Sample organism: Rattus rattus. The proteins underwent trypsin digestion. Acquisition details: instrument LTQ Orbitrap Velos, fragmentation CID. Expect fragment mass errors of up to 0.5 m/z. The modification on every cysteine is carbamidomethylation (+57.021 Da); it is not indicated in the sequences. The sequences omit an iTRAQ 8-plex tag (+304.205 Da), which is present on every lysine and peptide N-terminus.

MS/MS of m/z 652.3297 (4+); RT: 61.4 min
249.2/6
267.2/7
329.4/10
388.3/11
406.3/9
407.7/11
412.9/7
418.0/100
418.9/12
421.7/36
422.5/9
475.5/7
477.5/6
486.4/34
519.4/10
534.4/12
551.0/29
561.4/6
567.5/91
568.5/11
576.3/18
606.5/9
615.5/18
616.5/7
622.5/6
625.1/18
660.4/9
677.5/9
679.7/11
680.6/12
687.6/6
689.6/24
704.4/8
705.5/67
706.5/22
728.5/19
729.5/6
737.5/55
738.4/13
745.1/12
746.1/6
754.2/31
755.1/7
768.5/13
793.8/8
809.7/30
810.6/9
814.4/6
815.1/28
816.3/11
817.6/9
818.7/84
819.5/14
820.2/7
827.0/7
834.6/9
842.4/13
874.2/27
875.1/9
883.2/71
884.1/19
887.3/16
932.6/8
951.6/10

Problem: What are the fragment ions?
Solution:
534.4	y(4)
834.6	y(7)
418.0	y(7)(2+)
475.5	y(8)(2+)
567.5	y(10)(2+)
625.1	y(11)(2+)
689.6	y(12)(2+)
754.2	y(13)(2+)
818.7	y(14)(2+)
883.2	y(15)(2+)
951.6	y(16)(2+)
406.3	b(1)
519.4	b(2)
576.3	b(3)
705.5	b(4)
842.4	b(5)
421.7	b(5)(2+)
486.4	b(6)(2+)
551.0	b(7)(2+)
615.5	b(8)(2+)
737.5	b(10)(2+)
793.8	b(11)(2+)
887.3	b(13)(2+)
817.6	y(7)-NH3
932.6	y(8)-NH3
728.5	b(10)-H2O(2+) or y(19)-H2O(3+)
706.5	b(4) isotope

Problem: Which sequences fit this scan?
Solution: TLGEHEEEEDLADSGRLFVR (confident, 99%)

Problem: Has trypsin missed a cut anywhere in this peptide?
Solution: The enzyme failed to cut after R16, giving a count of 1.